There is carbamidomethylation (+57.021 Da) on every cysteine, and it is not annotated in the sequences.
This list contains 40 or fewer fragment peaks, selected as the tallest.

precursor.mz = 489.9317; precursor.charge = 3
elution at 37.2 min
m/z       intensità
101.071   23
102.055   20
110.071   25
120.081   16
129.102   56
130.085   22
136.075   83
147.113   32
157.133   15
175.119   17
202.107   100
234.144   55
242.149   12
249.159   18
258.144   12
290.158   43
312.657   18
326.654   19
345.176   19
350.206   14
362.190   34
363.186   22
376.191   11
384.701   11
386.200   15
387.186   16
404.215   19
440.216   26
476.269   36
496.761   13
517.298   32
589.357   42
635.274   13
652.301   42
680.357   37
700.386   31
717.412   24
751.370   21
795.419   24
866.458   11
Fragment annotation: {"129.102": "y_1-H2O", "234.144": "y_2", "652.301": "b_6", "589.357": "y_5", "476.269": "y_4", "147.113": "y_1", "700.386": "y_6-NH3", "440.216": "b_8^2", "110.071": "imm H", "717.412": "y_6", "101.071": "imm Q", "363.186": "y_3", "130.085": "y_1-NH3", "751.370": "b_7", "102.055": "imm E", "345.176": "y_3-H2O", "404.215": "y_11^3", "326.654": "b_6^2", "350.206": "y_6-H2O^2", "635.274": "b_6-NH3", "496.761": "b_9^2", "242.149": "internal QL", "258.144": "b_2", "376.191": "b_7^2"}
Best candidate: KEHEGAVQLLESK
Match confidence: 99%
Molecular formula: C63H106N18O22
Bond coverage: 8 of 12
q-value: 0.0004
Residues whose order the peaks leave open: K1-E2, H3-A6

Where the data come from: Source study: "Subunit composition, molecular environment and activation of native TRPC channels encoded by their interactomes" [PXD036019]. The study covers Mus musculus and Rattus norvegicus. Experimental condition: material: brain plasma membrane-enriched fraction; genotype: TRPC1 knockout; treatment: affinity purification with anti-TRPC1 antibodies (1A+1B); extract: solubilised in ComplexioLyte CL-91. For digestion, trypsin was used.